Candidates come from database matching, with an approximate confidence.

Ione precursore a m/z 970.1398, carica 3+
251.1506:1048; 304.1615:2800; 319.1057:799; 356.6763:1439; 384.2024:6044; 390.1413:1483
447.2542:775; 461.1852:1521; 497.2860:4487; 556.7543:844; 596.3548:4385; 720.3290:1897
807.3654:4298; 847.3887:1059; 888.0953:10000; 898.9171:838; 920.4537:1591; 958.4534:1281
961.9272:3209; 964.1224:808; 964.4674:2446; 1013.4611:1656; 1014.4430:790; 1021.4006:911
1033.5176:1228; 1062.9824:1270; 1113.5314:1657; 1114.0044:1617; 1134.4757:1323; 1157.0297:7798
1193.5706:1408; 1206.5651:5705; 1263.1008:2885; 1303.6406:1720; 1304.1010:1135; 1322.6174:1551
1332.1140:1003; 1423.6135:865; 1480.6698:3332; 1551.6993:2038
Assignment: FVHLVSTVDDLQVVEDDAVDRHDER
How sure: 90%
Alternatives: nothing close
Modified residues: none; Calculated monoisotopic mass: 2907.3999 Da; Precursor mass error: -0.8 ppm; Bonds covered: 9 of 24; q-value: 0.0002; Neutral mass: 2907.398 Da; Order taken from the database: F1-V2, S6-T7, D9-D16, D17-D20, R21-D23, E24-R25
Identified fragments: {"304.16": "y2", "356.68": "y5^2", "556.75": "y9^2", "1013.46": "y17^2", "1062.98": "y18^2", "1157.03": "y20^2", "1206.57": "y21^2", "1263.10": "y22^2", "888.10": "y23^3", "384.20": "b3", "497.29": "b4", "596.35": "b5", "1322.62": "y23-H2O^2", "964.12": "prec-H2O^3", "964.47": "prec-NH3^3", "251.15": "int(HL)"}

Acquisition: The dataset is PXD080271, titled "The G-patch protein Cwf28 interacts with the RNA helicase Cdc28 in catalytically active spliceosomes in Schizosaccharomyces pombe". Organism(s): Schizosaccharomyces pombe. Sample conditions: strain: h- cwf28-TAP::KanMX4; genotype: Cwf28 C-terminally TAP-tagged; material: tandem affinity purification eluate from cells; treatment: bait: Cwf28-TAP; medium: YE + 5S, 32 °C; extract: tandem affinity purification, tryptic digest. For digestion, trypsin was used. Fragmentation by HCD; spectra measured on LTQ Orbitrap Elite.